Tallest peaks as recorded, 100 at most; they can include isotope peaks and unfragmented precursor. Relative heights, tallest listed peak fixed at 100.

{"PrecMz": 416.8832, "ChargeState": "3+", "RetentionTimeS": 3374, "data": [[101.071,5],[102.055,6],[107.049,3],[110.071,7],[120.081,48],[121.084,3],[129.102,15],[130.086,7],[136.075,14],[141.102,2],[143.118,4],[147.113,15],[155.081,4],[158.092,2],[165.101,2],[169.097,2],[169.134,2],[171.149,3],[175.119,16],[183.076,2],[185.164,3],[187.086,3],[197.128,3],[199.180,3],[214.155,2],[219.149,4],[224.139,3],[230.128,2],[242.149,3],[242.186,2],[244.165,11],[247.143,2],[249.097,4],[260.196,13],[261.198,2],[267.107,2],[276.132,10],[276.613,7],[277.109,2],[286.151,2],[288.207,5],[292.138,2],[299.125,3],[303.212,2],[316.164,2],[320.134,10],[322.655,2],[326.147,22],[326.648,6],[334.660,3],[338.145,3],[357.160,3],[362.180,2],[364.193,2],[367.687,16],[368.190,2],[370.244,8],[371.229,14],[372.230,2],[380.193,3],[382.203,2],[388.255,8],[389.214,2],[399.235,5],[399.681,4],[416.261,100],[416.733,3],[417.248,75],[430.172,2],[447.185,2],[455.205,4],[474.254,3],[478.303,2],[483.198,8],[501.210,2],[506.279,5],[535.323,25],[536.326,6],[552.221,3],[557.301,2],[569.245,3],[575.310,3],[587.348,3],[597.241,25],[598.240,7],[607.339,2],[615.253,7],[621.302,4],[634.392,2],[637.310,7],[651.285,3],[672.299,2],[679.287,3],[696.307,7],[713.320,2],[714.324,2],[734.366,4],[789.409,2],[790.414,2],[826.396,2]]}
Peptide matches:
1) EAHYNVFQLK (99%)
Calculated monoisotopic mass: 1247.6299 Da
Bonds covered: 7 of 9
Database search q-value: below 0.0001
Precursor neutral mass: 1247.628 Da
Residues the ladder does not order: E1-H3
Peak identities:
120.081	Imm-F
535.323	y4
597.241	b5-H2O
129.102	y1-H2O
147.113	y1
136.075	Imm-Y
371.229	y3-NH3
260.196	y2
320.134	b3-H2O
276.132	internal-FQ
388.255	y3
370.244	y3-H2O
483.198	b4-H2O
130.086	y1-NH3
696.307	b6-H2O
615.253	b5
110.071	Imm-H
598.240	b5-H2O 13C
102.055	a1
536.326	y4 13C
101.071	Imm-Q
219.149	internal-VF-CO
242.149	internal-QL
299.125	b5-H2O(2+)
338.145	b3
121.084	Imm-F 13C
214.155	internal-QL-CO
714.324	b6
634.392	y5
247.143	internal-VF
501.210	b4
372.230	y3-NH3 13C
242.186	y2-H2O
261.198	y2 13C
183.076	b2-H2O

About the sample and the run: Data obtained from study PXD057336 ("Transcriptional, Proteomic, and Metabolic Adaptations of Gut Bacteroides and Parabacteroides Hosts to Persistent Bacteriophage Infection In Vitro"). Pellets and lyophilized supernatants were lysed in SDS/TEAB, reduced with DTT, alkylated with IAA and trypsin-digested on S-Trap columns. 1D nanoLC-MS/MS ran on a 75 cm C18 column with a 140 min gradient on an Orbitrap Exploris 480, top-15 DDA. Cleavage enzyme: trypsin. MS2 spectra: HCD, acquired on Orbitrap Exploris 480.